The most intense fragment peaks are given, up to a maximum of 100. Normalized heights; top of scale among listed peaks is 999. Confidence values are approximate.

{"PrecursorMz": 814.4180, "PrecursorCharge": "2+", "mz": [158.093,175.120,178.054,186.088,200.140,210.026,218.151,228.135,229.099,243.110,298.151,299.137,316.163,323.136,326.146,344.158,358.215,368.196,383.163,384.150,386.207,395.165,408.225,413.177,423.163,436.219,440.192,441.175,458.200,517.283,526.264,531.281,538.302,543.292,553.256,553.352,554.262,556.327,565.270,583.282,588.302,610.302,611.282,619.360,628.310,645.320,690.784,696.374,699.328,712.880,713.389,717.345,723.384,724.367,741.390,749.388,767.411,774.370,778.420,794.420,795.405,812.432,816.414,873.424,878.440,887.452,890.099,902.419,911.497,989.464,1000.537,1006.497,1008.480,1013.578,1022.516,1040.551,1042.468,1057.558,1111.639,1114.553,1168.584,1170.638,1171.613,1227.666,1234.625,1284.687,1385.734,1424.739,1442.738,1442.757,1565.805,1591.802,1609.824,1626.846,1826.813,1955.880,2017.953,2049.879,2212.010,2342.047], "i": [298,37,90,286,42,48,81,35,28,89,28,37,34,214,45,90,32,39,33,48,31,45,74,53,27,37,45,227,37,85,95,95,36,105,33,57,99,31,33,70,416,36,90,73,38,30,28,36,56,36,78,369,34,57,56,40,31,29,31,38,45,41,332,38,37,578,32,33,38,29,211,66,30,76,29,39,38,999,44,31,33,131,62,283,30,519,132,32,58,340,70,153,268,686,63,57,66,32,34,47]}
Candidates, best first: unassigned

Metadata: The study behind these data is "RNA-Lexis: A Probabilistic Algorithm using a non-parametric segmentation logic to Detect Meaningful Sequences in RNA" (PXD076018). The sample was prepared from Homo sapiens. Enzymatic digestion was performed using trypsin. The mass spectrometer was Orbitrap Exploris 480. Charge deconvolution was applied to those fragments whose charge was readable.